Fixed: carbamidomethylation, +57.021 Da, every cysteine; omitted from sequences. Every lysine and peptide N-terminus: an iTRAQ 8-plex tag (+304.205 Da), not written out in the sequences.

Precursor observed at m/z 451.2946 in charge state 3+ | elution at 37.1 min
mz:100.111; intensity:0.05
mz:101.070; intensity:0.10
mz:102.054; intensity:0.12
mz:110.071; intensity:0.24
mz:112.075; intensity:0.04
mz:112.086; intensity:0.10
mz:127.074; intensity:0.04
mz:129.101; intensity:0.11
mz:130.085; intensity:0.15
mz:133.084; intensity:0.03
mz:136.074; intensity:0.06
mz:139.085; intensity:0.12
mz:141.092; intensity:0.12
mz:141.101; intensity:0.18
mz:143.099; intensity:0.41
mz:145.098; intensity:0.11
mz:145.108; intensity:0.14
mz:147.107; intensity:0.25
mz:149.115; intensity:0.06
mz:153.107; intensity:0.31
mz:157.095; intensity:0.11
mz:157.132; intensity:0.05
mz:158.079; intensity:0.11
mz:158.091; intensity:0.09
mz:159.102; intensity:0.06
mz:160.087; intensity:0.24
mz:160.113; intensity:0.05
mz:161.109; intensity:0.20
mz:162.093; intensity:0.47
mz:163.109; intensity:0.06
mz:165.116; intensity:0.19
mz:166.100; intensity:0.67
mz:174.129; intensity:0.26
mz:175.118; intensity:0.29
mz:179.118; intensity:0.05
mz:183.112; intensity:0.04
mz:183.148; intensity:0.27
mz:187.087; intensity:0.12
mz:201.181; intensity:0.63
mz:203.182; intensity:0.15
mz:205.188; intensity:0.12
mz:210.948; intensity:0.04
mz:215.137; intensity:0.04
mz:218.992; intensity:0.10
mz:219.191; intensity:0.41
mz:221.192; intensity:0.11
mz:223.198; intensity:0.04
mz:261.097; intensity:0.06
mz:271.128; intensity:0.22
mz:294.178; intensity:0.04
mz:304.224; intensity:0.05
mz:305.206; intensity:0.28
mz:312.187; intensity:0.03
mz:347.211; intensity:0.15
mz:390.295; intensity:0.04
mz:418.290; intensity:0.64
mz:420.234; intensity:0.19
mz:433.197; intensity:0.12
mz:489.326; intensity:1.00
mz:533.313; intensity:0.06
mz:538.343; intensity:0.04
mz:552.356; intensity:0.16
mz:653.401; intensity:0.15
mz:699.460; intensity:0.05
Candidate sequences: {"LAPITTK": "probable, 95%"}
Mods: only the fixed ones
Molecular formula: C48[13C]14H110N14[15N]2O16
Explained intensity: 21%
Backbone bonds with an ion: 4 of 6
Protein match: 26-29kD-proteinase (CtsK1, Q9V3U6)
Residues: 83-89
Order not fixed by the main ion series: P3-I4, T6-K7
What each peak is: tag ion 305.206, a1 390.295, b1 418.290, b2 489.326, y2 552.356, y3 653.401, b4 699.460

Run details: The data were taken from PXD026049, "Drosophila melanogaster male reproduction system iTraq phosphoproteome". Sample origin: Drosophila melanogaster. Male reproductive systems (testis, accessory gland, ejaculatory duct and bulb) dissected; proteins extracted, digested, iTRAQ-labelled, phosphopeptides enriched with TiO2; LC-MS/MS on Q Exactive HF. The sample: material: male reproductive system (testis, accessory gland, ejaculatory duct, ejaculatory bulb); extract: TiO2 phosphopeptide enrichment; mixed conditions: Wolbachia wMel-infected and uninfected males, 3 replicates each. Proteins were cut into peptides with trypsin. Precursors were fragmented using HCD; instrument: Q Exactive HF.